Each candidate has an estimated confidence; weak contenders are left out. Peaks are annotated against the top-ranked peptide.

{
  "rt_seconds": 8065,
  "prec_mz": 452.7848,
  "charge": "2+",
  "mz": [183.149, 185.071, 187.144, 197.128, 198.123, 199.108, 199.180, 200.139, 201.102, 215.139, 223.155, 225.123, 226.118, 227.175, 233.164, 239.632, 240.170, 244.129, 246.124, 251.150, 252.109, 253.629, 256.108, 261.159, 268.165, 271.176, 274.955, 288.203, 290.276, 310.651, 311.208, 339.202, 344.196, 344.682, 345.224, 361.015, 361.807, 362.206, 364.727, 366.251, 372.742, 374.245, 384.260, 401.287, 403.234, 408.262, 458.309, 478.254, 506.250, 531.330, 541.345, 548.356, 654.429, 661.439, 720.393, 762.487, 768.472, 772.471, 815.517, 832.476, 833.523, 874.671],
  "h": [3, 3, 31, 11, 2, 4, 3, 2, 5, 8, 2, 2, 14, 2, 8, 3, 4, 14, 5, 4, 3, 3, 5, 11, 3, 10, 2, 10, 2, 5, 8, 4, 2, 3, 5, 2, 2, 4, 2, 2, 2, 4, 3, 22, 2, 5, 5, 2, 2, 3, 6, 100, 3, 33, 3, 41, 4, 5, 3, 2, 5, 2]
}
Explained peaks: y2 +LR at 288.203 | y3 +L at 401.287 | y4 +F at 548.356 | y5 +L at 661.439 | y6 +T at 762.487 | y7 +A at 833.523 | b3 +AAT at 244.129 | y2-NH3 at 271.176 | y3-NH3 at 384.260 | y4-NH3 at 531.330 | y6-H2O^2 at 372.742 | y7-H2O at 815.517 | y7-H2O^2 at 408.262 | b3-H2O at 226.118 | b4-H2O at 339.202 | TL-CO internal at 187.144 | TL-H2O internal at 197.128 | LL-CO internal at 199.180 | TL internal at 215.139 | LL internal at 227.175 | LF-CO internal at 233.164 | LF internal at 261.159 | TLF-H2O internal at 344.196 | TLF internal at 362.206 | LFL internal at 374.245
Possible identities: {"AATLFLLR": "99%"}
Elemental formula: C43H73N11O10 | Calculated monoisotopic mass: 903.5542 Da | Intensity explained: 75% | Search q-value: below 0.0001 | Protein match: Oxidoreductase, short-chain dehydrogenase/reductase family (CT1774, Q8KBL2) | Protein positions: 597-604 | Organism: Chlorobaculum tepidum | Neutral mass: 903.555 Da | Order not fixed by the main ion series: L7-R8

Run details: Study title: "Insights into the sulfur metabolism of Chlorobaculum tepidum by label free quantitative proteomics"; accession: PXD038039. The sample under study is from Chlorobaculum tepidum TLS. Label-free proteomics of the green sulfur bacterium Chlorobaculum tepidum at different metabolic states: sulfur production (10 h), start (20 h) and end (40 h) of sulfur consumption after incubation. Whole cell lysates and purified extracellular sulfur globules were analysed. Conditions of this sample: material: whole cell lysate; time: 40 hours post incubation. Enzyme: trypsin. Ions fragmented via HCD.